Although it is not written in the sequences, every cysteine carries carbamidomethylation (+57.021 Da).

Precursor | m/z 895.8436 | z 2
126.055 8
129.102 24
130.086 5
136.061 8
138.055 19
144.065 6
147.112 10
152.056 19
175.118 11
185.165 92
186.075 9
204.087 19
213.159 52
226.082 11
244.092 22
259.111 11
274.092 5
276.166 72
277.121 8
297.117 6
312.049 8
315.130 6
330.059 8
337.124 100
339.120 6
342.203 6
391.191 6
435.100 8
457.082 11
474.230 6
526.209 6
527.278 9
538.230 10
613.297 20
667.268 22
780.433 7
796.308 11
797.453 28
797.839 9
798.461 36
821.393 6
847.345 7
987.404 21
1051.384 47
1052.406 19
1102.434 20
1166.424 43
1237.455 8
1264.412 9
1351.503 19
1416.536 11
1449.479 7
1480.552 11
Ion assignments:
m/z 175.118: y(1)
m/z 276.166: y(2)
m/z 391.191: y(3)
m/z 538.230: y(4)
m/z 667.268: y(5)
m/z 796.308: y(6)
m/z 1264.412: y(10)
m/z 1449.479: y(12)
m/z 213.159: b(2)
m/z 342.203: b(3)
m/z 527.278: b(5)
m/z 474.230: y(4)-CH4SO
m/z 1051.384: y(9)-H3PO4
m/z 526.209: y(9)-H3PO4++
m/z 1166.424: y(10)-H3PO4
m/z 1237.455: y(11)-H3PO4
m/z 1351.503: y(12)-H3PO4
m/z 1480.552: y(13)-H3PO4
m/z 185.165: a(2)
m/z 226.082: internal EN-H2O
m/z 244.092: internal EN
m/z 297.117: internal ENA-H2O
m/z 315.130: internal ENA
Peptide: VIENADGS[+79.9663]EEEM[+15.9949]DTR 99%
Chemical formula: C66H108N19O35PS
Monoisotopic mass: 1789.6714 Da
Explained intensity: 51%
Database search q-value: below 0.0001

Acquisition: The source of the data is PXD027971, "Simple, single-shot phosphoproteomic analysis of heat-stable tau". Organisms in this study: Macaca mulatta and Rattus norvegicus. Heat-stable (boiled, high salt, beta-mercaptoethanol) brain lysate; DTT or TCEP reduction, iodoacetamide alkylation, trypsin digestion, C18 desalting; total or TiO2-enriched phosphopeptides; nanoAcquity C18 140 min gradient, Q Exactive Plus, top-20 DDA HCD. Recorded for this sample: material: dorsolateral prefrontal cortex; time: 15.5 years of age; age group: young; extract: heat-stable fraction, TiO2 phosphopeptide enrichment. Protease: trypsin.